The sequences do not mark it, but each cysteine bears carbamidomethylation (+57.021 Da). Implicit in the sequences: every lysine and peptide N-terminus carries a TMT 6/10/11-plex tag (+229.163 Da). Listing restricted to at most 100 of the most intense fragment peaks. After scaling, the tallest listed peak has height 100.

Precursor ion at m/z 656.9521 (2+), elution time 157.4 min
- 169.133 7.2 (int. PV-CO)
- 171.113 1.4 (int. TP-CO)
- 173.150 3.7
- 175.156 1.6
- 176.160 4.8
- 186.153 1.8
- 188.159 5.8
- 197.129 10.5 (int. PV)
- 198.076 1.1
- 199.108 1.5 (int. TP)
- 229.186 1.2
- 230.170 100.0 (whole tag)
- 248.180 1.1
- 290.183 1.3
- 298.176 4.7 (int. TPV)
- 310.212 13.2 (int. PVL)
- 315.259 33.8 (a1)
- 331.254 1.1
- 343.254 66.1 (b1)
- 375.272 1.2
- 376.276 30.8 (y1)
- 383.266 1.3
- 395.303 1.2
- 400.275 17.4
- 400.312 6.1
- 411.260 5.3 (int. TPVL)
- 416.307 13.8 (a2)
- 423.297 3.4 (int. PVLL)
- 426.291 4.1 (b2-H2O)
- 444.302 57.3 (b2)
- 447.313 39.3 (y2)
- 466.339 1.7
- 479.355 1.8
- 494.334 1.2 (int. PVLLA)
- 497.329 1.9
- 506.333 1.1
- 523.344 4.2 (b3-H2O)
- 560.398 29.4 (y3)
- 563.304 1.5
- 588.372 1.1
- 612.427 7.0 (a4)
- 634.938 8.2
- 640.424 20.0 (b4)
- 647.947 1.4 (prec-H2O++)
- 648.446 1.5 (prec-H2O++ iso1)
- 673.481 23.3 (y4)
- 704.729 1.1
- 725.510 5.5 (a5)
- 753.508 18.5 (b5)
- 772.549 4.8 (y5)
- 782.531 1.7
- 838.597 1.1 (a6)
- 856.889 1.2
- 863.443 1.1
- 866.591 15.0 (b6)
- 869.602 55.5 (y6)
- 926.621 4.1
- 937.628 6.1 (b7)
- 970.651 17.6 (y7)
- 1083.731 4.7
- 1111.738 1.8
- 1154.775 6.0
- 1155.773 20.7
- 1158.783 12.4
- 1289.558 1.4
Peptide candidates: {"LTPVLLAK": "confident, 99%"}
PTMs: only the fixed ones; Mass error: +0.1 ppm; Bond coverage: 7 of 7; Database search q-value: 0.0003; Source protein: Dynactin subunit 2 (DCTN2, Q13561); Position in protein: 133-140

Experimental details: Sampled organism(s): Homo sapiens. Enzymatic digestion was performed using trypsin. Fragment spectra were generated by HCD and measured on Q Exactive.